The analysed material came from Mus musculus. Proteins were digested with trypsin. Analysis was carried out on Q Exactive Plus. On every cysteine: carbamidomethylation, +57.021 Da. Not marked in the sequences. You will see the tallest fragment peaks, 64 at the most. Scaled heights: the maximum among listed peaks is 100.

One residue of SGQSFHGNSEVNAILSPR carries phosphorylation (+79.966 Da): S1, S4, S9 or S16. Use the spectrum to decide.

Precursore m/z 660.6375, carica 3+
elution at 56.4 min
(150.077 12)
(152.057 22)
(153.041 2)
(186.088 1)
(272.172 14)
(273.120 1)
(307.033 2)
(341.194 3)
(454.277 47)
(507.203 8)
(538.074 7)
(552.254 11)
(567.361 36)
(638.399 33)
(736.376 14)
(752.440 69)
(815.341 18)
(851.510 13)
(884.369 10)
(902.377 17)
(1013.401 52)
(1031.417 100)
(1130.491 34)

The modification is on S16: SGQSFHGNSEVNAILS(+79.97)PR. b9 at 902.377, b10 at 1031.417 and b11 at 1130.491 can be matched with the modification on S16, but not with it on S9. b8 at 815.341, b10 at 1031.417 and b11 at 1130.491: consistent with S16, not with S4. b8 at 815.341, b10 at 1031.417 and b11 at 1130.491 can be explained by S16 but not by S1.

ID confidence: 99%
Peak identities:
int(GQ) 186.088
y2 272.172
b3 273.120
y3-H3PO4 341.194
y4-H3PO4 454.277
b10-H2O^2 507.203
y4 552.254
y5-H3PO4 567.361
y6-H3PO4 638.399
y6 736.376
y7-H3PO4 752.440
b8 815.341
y8-H3PO4 851.510
b9-H2O 884.369
b9 902.377
b10-H2O 1013.401
b10 1031.417
b11 1130.491